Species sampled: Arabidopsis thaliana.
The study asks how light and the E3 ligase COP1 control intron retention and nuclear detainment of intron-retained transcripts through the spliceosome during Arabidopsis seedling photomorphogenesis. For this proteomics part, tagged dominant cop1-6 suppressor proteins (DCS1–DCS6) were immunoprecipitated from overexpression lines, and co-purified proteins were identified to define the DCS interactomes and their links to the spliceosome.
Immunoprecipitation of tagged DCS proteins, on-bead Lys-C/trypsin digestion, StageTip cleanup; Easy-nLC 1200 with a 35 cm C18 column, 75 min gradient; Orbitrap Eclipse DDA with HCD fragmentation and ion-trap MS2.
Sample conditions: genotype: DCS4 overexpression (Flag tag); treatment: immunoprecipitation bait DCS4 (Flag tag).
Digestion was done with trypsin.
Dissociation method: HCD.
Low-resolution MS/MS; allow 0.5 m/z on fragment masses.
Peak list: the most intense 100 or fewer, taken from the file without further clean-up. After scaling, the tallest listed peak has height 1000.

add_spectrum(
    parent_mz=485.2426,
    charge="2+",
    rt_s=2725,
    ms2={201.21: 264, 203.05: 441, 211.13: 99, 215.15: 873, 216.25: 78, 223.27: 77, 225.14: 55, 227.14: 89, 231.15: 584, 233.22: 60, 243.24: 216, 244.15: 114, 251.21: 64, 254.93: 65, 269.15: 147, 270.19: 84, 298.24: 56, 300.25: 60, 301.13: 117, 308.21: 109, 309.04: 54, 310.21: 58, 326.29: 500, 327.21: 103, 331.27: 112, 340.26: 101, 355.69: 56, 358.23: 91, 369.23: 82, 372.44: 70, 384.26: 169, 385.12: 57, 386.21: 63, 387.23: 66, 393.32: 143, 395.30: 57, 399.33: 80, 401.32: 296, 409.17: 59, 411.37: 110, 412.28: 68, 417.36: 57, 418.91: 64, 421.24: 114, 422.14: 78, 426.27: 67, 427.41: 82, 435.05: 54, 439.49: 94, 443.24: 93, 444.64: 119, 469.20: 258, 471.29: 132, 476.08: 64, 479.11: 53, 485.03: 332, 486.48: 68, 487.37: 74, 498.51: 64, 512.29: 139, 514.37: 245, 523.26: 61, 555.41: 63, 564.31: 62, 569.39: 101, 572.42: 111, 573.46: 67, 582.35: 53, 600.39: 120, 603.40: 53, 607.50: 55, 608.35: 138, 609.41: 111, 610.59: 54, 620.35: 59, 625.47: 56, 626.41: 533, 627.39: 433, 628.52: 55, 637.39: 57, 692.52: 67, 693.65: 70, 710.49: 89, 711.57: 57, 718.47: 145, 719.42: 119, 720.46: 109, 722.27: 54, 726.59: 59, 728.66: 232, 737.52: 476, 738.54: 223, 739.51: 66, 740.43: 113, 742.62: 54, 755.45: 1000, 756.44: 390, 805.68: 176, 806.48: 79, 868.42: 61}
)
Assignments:
269.15	y2
326.29	y3
512.29	y4
569.39	y5
626.41	y6
755.45	y7
868.42	y8
215.15	b2
401.32	b4
251.21	y2-H2O
308.21	y3-H2O
756.44	y7 iso1
Peptide: TLEGGWGLH 99%
PTMs: none
Calculated mass: 968.4716 Da
Explained intensity: 30%
Cleavages seen: 7 of 8
Measured neutral mass: 968.471 Da
Peptide ends: one end was not made by the enzyme
Order not shown by the fragments: L8-H9